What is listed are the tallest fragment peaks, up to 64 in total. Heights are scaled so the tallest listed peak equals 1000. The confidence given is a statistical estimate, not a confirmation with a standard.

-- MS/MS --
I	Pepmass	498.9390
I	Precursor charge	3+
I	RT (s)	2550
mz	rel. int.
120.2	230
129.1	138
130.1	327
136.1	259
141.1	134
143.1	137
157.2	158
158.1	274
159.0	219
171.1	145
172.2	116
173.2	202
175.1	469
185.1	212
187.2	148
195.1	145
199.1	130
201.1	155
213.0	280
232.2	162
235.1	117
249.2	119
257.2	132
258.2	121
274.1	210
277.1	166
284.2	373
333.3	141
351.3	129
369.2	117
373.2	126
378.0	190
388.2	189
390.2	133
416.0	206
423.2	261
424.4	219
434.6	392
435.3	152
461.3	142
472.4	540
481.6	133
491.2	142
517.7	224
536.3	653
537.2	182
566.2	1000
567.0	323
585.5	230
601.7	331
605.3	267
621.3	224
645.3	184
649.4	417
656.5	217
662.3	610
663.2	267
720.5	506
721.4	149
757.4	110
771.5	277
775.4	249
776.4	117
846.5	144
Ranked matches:
* HGVELIAIGNGTASR (secure)
Elemental formula: C63H107N21O21
Calculated monoisotopic mass: 1493.7950 Da
Mass error: +0.1 ppm
Explained intensity: 37%
Bonds covered: 11 of 14
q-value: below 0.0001
Observed mass: 1493.795 Da
Peak annotations: y1-H2O (157.2), y1-NH3 (158.1), y1 (175.1), b2 (195.1), y3 (333.3), y8++ (388.2), b4 (423.2), y5 (491.2), b5 (536.3), b5 iso1 (537.2), y12++ (601.7), y6 (605.3), b6 (649.4), y7 (662.3), y7 iso1 (663.2), b7 (720.5), b7 iso1 (721.4), y8 (775.4), y8 iso1 (776.4), y9 (846.5)

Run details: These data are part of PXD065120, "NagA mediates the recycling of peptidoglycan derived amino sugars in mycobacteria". The sample was obtained from Mycolicibacterium smegmatis. Recorded for this sample: material: whole cells; medium: Middlebrook 7H9; time: mid-exponential phase (OD600 0.8); genotype: wild type. For digestion, trypsin was used. Acquisition was done on Orbitrap Fusion. Low-resolution MS/MS; allow 0.5 m/z on fragment masses.